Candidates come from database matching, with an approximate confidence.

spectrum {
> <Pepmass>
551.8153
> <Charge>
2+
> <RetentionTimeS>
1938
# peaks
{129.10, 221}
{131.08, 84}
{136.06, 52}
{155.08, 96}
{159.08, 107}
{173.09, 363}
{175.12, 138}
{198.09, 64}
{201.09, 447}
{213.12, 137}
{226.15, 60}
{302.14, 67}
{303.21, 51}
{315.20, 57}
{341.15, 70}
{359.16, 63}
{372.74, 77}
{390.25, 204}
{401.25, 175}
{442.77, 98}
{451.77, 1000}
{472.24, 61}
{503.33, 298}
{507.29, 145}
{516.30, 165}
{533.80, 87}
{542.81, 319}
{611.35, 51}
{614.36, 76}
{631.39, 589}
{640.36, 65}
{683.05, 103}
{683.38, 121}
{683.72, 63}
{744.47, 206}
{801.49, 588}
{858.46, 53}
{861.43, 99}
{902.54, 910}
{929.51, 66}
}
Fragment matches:
m/z 175.12: y1+ +R
m/z 303.21: y2+ +K
m/z 390.25: y3+ +S
m/z 503.33: y4+ +L
m/z 631.39: y5+ +Q
m/z 744.47: y6+ +L
m/z 372.74: y6++
m/z 801.49: y7+ +G
m/z 401.25: y7++
m/z 902.54: y8+ +T
m/z 451.77: y8++
m/z 516.30: y9++ +E
m/z 201.09: b2+ +AE
m/z 302.14: b3+ +T
m/z 359.16: b4+ +G
m/z 472.24: b5+ +L
m/z 614.36: y5-NH3+
m/z 442.77: y8-H2O++
m/z 507.29: y9-H2O++
m/z 341.15: b4-H2O+
m/z 173.09: a2+
m/z 542.81: precursor-H2O++
m/z 131.08: TG-CO internal
m/z 159.08: TG internal
Sequences that fit:
  AETGLQLSKR (99%)
Modified residues: none
Chemical formula: C46H83N15O16
Calculated monoisotopic mass: 1101.6142 Da
Explained intensity: 82%
Cleavages seen: 9 of 9
Neutral mass: 1101.616 Da

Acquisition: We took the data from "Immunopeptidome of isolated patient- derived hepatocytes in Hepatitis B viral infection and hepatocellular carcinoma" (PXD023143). The sample was obtained from Homo sapiens. The sample: extract: HLA-I bound peptides (immunoprecipitation). No protease digestion was performed before the peptides were measured. Mass spectrometer Orbitrap Fusion Lumos, fragmentation HCD.